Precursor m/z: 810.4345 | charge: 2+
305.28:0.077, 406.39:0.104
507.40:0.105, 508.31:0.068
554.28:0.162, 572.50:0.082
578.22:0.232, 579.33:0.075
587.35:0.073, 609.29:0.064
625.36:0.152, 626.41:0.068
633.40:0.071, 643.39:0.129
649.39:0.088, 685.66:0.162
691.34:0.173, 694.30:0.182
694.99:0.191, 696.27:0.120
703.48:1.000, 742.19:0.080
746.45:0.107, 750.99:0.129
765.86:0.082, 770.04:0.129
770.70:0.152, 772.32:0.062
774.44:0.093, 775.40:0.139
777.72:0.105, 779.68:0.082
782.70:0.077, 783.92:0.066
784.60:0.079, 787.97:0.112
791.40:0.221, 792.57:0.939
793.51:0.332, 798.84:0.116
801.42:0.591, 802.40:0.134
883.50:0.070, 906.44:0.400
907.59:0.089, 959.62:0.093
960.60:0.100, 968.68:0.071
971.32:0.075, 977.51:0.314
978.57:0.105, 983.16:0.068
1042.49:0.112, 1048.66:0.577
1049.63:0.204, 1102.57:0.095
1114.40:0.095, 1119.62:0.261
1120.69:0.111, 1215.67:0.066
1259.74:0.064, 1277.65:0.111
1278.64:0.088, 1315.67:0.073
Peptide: TIQGTAAANTLATTGTK
P(correct): 99%
Modifications: none
Chemical formula: C67H118N20O26
Theoretical neutral mass: 1618.8526 Da
Precursor error: +1.1 ppm
Explained intensity: 69%
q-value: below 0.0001
What each peak is:
y3	305.28
y4	406.39
y5	507.40
b6-H2O	554.28
b6	572.50
y6	578.22
y6 iso1	579.33
b7-H2O	625.36
b7	643.39
y7	691.34
b8-H2O	696.27
y15²⁺	703.48
y8-H2O	774.44
y8-NH3	775.40
y8	792.57
y8 iso1	793.51
p-H2O²⁺	801.42
y9	906.44
y9 iso1	907.59
y10-NH3	960.60
y10	977.51
y10 iso1	978.57
b11	1042.49
y11	1048.66
y11 iso1	1049.63
y12-NH3	1102.57
y12	1119.62
y12 iso1	1120.69
y14-H2O	1259.74
y14	1277.65
y14 iso1	1278.64
b14	1315.67

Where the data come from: The study covers Bathymodiolus thermophilus and Bathymodiolus azoricus. Sample details: material: gill tissue. The protease used was trypsin. Fragment masses are of low resolution, good to about 0.5 m/z.